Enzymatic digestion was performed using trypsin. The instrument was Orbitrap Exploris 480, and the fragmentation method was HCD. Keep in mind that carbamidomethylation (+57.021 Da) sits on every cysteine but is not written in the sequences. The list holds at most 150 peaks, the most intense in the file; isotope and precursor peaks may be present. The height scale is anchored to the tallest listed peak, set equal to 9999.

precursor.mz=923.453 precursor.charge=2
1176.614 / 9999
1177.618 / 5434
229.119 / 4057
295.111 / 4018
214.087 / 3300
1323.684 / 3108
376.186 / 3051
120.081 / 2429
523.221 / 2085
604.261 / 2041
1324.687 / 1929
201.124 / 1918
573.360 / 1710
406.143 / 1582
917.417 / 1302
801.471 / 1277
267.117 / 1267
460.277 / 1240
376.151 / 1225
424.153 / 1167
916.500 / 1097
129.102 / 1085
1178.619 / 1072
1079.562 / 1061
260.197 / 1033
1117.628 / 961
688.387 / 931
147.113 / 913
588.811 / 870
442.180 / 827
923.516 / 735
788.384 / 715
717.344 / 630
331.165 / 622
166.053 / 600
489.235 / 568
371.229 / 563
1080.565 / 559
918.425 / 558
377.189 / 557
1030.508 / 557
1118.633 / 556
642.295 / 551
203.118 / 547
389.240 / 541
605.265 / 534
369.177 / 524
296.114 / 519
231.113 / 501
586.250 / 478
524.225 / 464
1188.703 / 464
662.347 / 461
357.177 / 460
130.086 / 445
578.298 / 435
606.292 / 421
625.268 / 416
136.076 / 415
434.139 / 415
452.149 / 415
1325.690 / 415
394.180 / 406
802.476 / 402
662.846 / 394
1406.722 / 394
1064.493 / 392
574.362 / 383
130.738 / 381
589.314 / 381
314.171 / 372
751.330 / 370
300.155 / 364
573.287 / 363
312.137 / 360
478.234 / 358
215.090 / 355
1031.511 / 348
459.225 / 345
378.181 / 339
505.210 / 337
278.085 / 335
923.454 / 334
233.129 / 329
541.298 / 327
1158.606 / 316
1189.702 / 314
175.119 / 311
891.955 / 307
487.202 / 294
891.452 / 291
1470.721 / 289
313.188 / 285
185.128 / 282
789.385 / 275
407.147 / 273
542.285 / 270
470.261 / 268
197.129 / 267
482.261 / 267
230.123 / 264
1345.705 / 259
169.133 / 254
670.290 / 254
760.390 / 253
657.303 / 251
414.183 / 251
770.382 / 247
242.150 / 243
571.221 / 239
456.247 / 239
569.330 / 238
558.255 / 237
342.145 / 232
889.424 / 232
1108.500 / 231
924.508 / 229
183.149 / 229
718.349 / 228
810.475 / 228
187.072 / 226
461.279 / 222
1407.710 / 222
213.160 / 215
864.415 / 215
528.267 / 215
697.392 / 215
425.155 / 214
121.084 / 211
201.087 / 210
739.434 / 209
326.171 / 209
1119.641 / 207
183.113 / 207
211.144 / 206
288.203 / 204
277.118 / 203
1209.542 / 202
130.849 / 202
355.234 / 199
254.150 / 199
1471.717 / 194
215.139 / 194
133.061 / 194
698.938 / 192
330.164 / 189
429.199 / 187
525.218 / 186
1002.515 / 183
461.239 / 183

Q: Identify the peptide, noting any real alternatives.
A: VEFM[Oxidation]FPYDLDLAELK - 0.99

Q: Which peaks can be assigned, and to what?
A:
mz,ion
120.081,imm F
121.084,imm F isotope
129.102,y1-H2O
130.086,y1-NH3
136.076,imm Y
147.113,y1
185.128,int(LA)
201.087,int(AE)
201.124,a2
229.119,b2
230.123,b2 isotope
260.197,y2
267.117,int(FM[Oxidation]-CO)
277.118,int(EF)
295.111,int(FM[Oxidation])
296.114,int(FM[Oxidation]) isotope
300.155,int(DLA)
314.171,int(LAE)
371.229,y3-H2O
376.151,int(PYD)
376.186,b3
377.189,b3 isotope
389.240,y3
406.143,int(EFM[Oxidation]-H2O)
407.147,int(EFM[Oxidation]-H2O) isotope
424.153,int(EFM[Oxidation])
425.155,int(EFM[Oxidation]) isotope
429.199,int(DLAE)
442.180,int(FM[Oxidation]F)
459.225,b4-CH4SO
460.277,y4
461.279,y4 isotope
489.235,int(PYDL)
505.210,b4-H2O
523.221,b4
524.225,b4 isotope
571.221,int(EFM[Oxidation]F)
573.360,y5
574.362,y5 isotope
588.811,y10++
589.314,y10++ isotope
604.261,int(PYDLD)
605.265,int(PYDLD) isotope
606.292,b5-CH4SO
642.295,a5
662.347,y11++
662.846,y11++ isotope
670.290,b5
688.387,y6
717.344,int(PYDLDL)
718.349,int(PYDLDL) isotope
801.471,y7
802.476,y7 isotope
891.452,parent-CH4SO++
891.955,parent-CH4SO++ isotope
916.500,y8
923.454,parent++
1079.562,y9
1080.565,y9 isotope
1158.606,y10-H2O
1176.614,y10
1177.618,y10 isotope
1178.619,y10 2nd isotope
1209.542,b10-CH4SO
1323.684,y11
1324.687,y11 isotope
1325.690,y11 2nd isotope
1406.722,y12-CH4SO
1470.721,y12
1471.717,y12 isotope

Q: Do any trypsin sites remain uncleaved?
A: It has none.

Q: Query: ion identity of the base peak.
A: m/z 1176.614 is due to y10, that is, the last 10 residues (PYDLDLAELK), charge 1+.

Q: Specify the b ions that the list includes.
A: b2, b3, b4 and b5.

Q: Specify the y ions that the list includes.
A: y1, y2, y3, y4, y5, y6, y7, y8, y9, y10, y11 and y12.